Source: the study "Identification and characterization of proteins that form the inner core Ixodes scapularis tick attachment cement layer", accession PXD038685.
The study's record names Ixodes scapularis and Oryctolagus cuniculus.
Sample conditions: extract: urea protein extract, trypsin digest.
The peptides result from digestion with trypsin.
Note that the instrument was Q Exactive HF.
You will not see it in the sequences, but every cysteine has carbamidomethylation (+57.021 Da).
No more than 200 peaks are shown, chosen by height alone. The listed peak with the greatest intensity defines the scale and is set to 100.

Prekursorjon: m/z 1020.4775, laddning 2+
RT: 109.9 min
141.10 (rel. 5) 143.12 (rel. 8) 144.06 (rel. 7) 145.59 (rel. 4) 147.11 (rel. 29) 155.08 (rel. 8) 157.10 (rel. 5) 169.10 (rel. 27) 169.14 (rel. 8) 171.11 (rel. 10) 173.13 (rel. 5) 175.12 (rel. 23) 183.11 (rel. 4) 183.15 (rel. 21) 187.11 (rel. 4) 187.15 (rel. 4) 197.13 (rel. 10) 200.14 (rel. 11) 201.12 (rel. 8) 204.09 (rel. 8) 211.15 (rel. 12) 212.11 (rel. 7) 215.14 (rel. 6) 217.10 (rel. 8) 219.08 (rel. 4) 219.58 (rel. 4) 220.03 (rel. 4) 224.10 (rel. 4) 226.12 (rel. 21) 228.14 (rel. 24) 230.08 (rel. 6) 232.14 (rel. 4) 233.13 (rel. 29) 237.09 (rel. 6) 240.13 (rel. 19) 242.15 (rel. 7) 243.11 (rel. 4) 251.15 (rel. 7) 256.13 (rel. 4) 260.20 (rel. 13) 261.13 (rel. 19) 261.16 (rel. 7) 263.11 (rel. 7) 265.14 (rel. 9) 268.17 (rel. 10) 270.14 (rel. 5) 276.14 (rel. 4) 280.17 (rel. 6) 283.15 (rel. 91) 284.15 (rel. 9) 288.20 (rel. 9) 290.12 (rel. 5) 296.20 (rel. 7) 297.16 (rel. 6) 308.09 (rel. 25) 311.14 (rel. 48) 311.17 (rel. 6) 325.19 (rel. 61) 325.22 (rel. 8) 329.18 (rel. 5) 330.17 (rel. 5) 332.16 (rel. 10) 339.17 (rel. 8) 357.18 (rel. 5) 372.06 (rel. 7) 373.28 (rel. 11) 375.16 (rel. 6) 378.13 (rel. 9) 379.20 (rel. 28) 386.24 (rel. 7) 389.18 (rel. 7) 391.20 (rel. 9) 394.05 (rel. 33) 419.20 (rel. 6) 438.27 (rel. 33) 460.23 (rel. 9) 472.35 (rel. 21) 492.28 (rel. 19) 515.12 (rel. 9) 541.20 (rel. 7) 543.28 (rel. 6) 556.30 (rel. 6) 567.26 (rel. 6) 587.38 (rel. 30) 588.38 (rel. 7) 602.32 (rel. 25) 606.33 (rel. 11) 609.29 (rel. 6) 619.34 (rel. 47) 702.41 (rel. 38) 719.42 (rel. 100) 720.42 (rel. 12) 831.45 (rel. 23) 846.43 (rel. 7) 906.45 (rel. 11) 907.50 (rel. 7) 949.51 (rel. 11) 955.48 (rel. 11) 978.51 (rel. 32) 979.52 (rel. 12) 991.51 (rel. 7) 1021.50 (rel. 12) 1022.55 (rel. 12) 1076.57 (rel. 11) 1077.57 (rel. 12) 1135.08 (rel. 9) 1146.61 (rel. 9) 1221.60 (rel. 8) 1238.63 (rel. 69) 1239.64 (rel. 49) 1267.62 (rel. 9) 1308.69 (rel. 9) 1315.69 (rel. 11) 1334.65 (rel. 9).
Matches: {"FYFDDNPYFEN(+0.98)DVLIK": 0.99}
Mods: deamidation on N11
Mass error: +10.0 ppm
Matched intensity: 31%
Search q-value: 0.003
Residues whose order the peaks leave open: F1-Y2, F3-N6, P7-Y8
Peak annotations: 283.15 [a2] | 1238.63 [y10] | 1239.64 [y10 isotope] | 311.14 [b2] | 702.41 [y6] | 978.51 [y8] | 587.38 [y5] | 147.11 [y1] | 831.45 [y7] | 472.35 [y4] | 260.20 [y2] | 979.52 [y8 isotope] | 373.28 [y3] | 378.13 [int(FDD)] | 284.15 [a2 isotope] | 1221.60 [y10-NH3] | 588.38 [y5 isotope] | 541.20 [int(YFDD)]